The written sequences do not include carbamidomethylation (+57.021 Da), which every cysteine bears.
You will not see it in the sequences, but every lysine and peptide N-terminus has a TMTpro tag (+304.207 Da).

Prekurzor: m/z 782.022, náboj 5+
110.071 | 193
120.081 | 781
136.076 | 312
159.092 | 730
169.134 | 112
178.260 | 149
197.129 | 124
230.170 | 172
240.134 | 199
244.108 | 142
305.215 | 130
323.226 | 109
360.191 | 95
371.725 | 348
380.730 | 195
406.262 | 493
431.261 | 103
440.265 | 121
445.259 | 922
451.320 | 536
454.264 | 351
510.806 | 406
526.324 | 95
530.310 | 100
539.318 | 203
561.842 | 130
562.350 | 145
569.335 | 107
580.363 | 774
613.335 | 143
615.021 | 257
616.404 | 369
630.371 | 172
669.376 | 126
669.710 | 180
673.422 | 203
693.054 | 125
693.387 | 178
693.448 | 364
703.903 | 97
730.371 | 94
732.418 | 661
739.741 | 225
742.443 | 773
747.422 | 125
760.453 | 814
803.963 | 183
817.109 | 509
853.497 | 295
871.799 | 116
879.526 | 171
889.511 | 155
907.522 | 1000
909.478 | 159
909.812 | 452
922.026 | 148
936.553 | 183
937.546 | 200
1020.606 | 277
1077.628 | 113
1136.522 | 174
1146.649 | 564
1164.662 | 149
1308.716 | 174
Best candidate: GKQEAHFSLVHYAGTVDYNIMGWLEK
Match confidence: confident
Modifications: only the fixed ones
Molecular formula: C161[13C]21H276N38[15N]6O48S
Calculated monoisotopic mass: 3905.0756 Da
Explained intensity: 43%
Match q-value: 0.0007
Protein match: Myosin-6 (Myh6, Q02566)
Precursor neutral mass: 3905.074 Da
Peaks accounted for: Imm-H (110.071); Imm-F (120.081); Imm-Y (136.076); Imm-W (159.092); whole tag (305.215); y4-H2O^2 (431.261); y4^2 (440.265); y1 (451.320); b4^2 (526.324); b5^2 (561.842); y2-H2O (562.350); b10^3 (569.335); y2 (580.363); b11^3 (615.021); b6^2 (630.371); b12^3 (669.376); b12^3 13C (669.710); b13^3 (693.054); b13^3 13C (693.387); y3 (693.448); b7^2 (703.903); b8^2 (747.422); b9^2 (803.963); b17^3 (817.109); b10^2 (853.497); y4 (879.526); b19^3 (909.478); b19^3 13C (909.812); b11^2 (922.026); y5 (936.553)

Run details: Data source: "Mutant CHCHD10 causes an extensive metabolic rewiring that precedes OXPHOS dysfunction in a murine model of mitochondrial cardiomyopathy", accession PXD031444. This sample is of Mus musculus origin. Recorded for this sample: material: heart. Protease for the digest: trypsin. Spectra from Orbitrap Fusion Lumos, fragmentation method HCD.